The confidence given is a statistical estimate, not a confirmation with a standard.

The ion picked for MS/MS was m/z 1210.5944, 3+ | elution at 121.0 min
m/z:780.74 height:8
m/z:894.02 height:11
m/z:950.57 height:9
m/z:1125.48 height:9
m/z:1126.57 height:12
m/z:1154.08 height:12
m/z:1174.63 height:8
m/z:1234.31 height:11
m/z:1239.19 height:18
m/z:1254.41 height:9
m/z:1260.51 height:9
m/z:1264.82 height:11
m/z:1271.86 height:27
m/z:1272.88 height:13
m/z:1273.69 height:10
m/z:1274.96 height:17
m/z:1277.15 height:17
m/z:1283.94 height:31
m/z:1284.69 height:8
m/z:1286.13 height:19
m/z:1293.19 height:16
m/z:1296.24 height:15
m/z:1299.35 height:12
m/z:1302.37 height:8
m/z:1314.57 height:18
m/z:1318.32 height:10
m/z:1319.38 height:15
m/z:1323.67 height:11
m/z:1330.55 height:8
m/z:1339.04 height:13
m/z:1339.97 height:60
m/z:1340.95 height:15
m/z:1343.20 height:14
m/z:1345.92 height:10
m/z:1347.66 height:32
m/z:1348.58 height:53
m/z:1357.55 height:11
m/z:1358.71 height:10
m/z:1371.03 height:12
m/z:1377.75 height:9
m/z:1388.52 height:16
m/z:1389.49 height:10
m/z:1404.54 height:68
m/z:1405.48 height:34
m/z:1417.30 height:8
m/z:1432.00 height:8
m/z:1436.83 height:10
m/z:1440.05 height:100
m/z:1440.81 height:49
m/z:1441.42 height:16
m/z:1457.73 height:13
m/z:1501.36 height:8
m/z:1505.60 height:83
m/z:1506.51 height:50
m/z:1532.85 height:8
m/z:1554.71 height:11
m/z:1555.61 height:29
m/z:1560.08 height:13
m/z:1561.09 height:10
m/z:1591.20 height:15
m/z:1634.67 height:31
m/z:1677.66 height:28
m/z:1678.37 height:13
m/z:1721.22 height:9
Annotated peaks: 1126.57 [y10]; 894.02 [y16²⁺]; 950.57 [y17²⁺]; 1283.94 [y23²⁺]; 1347.66 [y24²⁺]; 1404.54 [y25²⁺]; 1440.05 [y26²⁺]; 1505.60 [y27²⁺]; 1554.71 [y28²⁺]; 1677.66 [y31²⁺]; 1302.37 [b24²⁺]; 1560.08 [b29²⁺]; 1348.58 [b13-H2O]; 1174.63 [b11-H2O or y21-H2O²⁺]
Best candidate: FQSSAVMALQEACEAYLVGLFEDTNLCAIHAKR with an M+1 precursor
Match probability: 75%
Could also be: FQSSAVMALQ[+0.9840]EACEAYLVGLFEDTNLCAIHAKR (5%); other (20%)
Deamidation and a 13C precursor both add about 1 Da.
Source protein: Histone H3.1 (H3C1, P68431)
Organism: Homo sapiens
Observed mass: 3628.761 Da (M+1 peak)

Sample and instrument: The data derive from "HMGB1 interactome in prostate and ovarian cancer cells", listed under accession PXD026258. Taxonomy: Homo sapiens. Conditions of this sample: material: cancer cells. Digested with trypsin. MS instrument: LTQ Orbitrap Velos | fragmentation: CID. Expect fragment mass errors of up to 0.5 m/z.